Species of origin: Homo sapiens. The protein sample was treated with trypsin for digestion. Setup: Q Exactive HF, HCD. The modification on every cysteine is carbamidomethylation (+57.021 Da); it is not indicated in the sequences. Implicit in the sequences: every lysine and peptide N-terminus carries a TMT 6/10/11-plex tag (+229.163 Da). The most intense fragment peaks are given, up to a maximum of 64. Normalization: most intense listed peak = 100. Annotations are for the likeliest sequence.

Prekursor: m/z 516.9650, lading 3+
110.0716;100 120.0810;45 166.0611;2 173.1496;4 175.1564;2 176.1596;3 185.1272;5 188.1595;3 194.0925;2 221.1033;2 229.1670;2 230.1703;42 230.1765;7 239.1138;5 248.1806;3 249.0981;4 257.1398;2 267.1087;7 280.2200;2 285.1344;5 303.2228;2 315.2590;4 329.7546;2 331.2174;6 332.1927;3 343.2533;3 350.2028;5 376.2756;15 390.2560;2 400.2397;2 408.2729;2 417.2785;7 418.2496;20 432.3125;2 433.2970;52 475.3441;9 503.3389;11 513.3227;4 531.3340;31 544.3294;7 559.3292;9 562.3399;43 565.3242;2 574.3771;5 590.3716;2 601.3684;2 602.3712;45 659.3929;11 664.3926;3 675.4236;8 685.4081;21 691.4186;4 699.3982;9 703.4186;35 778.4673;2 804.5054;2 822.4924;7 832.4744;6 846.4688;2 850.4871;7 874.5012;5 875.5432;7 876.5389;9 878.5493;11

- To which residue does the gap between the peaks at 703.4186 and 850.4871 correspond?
  The two peaks differ by 147.0685; this matches phenylalanine (F), residue mass 147.0684.

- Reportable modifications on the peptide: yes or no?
  Nope.

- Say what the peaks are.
  376.28	y1 +K
433.30	y2 +G
562.34	y3 +E
699.40	y4 +H
350.20	y4++
846.47	y5 +F
331.22	b1 +T
418.25	b2 +S
531.33	b3 +L
602.37	b4 +A
703.42	b5 +T
850.49	b6 +F
544.33	y3-H2O
400.24	b2-H2O
513.32	b3-H2O
685.41	b5-H2O
832.47	b6-H2O
303.22	a1
390.26	a2
503.34	a3
574.38	a4
675.42	a5
822.49	a6
185.13	int(LA)
239.11	int(HE-CO)
249.10	int(HE-H2O)
257.14	int(FH-CO)
267.11	int(HE)
285.13	int(FH)
110.07	imm(H)
120.08	imm(F)
230.17	cleaved tag

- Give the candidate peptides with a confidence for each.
  TSLATFHEGK
Confidence in the match: high, 99%

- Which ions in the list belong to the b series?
  b1, b2, b3, b4, b5 and b6.

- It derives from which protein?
  WD repeat and FYVE domain-containing protein 1 (WDFY1, Q8IWB7), residues 357 to 366.